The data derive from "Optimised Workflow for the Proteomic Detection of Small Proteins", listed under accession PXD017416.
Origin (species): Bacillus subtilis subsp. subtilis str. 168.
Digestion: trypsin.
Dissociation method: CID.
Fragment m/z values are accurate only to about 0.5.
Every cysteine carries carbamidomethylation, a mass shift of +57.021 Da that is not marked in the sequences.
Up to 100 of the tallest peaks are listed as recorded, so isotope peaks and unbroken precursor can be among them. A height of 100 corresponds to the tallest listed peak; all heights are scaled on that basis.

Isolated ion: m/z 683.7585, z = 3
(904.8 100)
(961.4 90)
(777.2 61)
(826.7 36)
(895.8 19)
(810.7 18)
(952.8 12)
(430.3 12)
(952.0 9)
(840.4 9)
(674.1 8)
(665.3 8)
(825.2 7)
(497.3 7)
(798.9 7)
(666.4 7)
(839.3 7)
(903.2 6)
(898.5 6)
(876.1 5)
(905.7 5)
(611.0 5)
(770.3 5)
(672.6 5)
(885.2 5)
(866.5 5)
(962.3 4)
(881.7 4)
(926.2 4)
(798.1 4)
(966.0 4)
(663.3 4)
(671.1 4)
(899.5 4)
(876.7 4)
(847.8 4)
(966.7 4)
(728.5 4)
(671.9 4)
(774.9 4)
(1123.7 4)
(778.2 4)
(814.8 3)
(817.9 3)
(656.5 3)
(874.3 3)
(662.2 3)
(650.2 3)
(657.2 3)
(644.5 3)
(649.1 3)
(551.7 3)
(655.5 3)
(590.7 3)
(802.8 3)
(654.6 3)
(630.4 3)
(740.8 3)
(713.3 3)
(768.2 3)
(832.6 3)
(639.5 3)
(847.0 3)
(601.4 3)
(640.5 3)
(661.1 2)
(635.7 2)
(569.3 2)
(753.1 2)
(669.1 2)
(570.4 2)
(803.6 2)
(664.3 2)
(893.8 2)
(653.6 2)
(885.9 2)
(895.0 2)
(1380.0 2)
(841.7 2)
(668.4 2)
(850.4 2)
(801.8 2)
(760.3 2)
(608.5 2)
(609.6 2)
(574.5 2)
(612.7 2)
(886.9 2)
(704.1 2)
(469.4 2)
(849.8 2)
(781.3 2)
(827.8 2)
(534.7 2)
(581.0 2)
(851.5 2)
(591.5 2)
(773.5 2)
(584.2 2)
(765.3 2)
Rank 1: KLGVVPILRAGLGMVDGILK, confident
Mods: none; Molecular formula: C94H169N25O23S; Calculated monoisotopic mass: 2048.2544 Da; Error: -0.3 ppm; Bonds covered: 7 of 19; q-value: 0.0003; Protein: Uracil phosphoribosyltransferase (upp, P39149); Taxon: Bacillus subtilis; Neutral mass: 2048.254 Da; Order taken from the database: G3-V4, P6-L12, G13-M14, V15-D16, G17-K20
Fragment matches:
430.3 y4
497.3 b5
644.5 y6
777.2 y15^2
810.7 b16^2
826.7 y16^2
832.6 y8
895.8 b18^2 or y18-H2O^2
904.8 y18^2
952.0 b19^2 or y19-H2O^2
961.4 y19^2